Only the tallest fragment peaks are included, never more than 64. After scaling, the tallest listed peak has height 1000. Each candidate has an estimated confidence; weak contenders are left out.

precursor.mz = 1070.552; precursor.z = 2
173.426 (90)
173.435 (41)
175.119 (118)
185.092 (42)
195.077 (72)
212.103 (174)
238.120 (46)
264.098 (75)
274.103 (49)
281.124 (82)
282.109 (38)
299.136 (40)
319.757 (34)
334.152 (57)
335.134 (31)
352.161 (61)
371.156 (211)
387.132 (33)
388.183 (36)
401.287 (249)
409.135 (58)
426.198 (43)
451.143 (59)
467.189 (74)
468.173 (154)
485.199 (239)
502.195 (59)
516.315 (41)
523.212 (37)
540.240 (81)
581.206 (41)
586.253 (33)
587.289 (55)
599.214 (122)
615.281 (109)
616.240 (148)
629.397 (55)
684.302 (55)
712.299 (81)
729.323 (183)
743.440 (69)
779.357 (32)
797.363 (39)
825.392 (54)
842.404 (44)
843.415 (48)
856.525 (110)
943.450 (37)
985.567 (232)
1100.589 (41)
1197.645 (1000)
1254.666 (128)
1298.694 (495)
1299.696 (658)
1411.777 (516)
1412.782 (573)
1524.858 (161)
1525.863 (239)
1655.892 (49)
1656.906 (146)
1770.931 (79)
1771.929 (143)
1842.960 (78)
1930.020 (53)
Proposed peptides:
1. NPSADMLLTPDELNLDLIR 99%
Elemental formula: C92H154N24O32S
Calculated mass: 2139.0882 Da
Explained intensity: 82%
Bonds covered: 16 of 18
Precursor neutral mass: 2139.089 Da
Order not shown by the fragments: N1-P2
Interpreted peaks: [(175.119, "y(1)"), (185.092, "internal-PS"), (195.077, "b(2)-NH3"), (212.103, "b(2)"), (274.103, "internal-SAD"), (281.124, "b(3)-H2O"), (282.109, "b(3)-NH3"), (299.136, "b(3)"), (352.161, "b(4)-H2O"), (371.156, "internal-PSAD"), (401.287, "y(3)"), (467.189, "b(5)-H2O"), (468.173, "b(5)-NH3"), (485.199, "b(5)"), (502.195, "internal-PSADM"), (516.315, "y(4)"), (599.214, "b(6)-NH3"), (615.281, "internal-PSADML"), (616.240, "b(6)"), (629.397, "y(5)"), (712.299, "b(7)-NH3"), (729.323, "b(7)"), (743.440, "y(6)"), (842.404, "b(8)"), (856.525, "y(7)"), (943.450, "b(9)"), (985.567, "y(8)"), (1100.589, "y(9)"), (1197.645, "y(10)"), (1298.694, "y(11)"), (1299.696, "y(11) 13C"), (1411.777, "y(12)"), (1412.782, "y(12) 13C"), (1524.858, "y(13)"), (1525.863, "y(13) 13C"), (1655.892, "y(14)"), (1770.931, "y(15)"), (1771.929, "y(15) 13C")]

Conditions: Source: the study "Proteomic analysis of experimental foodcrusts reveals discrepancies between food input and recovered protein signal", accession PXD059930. Digestion was done with trypsin. For these measurements the instrument was Orbitrap Fusion and fragmentation was done by HCD.